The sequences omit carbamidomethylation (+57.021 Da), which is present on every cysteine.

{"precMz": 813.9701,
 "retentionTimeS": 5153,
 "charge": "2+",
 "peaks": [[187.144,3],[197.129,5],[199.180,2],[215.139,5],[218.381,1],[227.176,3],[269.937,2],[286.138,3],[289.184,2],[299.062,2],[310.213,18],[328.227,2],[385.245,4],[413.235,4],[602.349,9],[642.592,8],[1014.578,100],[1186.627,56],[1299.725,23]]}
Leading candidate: ITLLGDPTTILAEAAK (90%)
Mods: none; Formula: C73H127N17O24; Theoretical neutral mass: 1625.9240 Da; Precursor mass error: +1.0 ppm; Bond coverage: 6 of 15; Protein: Phosphate acetyltransferase (CHLRE_09g396650v5, A8IZZ9); Residues: 493-508
Ions assigned: 289.184 is y3 | 602.349 is y6 | 1014.578 is y10 | 1186.627 is y12 | 1299.725 is y13 | 215.139 is b2 | 328.227 is b3 | 197.129 is b2-H2O | 310.213 is b3-H2O | 187.144 is a2 | 199.180 is internal LL-CO | 227.176 is internal LL | 286.138 is internal LGD | 385.245 is internal TLLG | 413.235 is internal PTTI

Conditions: Biological source: Chlamydomonas reinhardtii. Sample conditions: material: cells, membrane-enriched pellet; treatment: control (UV-B blocked); time: 16 h; medium: High Salt Medium. Digest: trypsin. Data were collected on Q Exactive HF.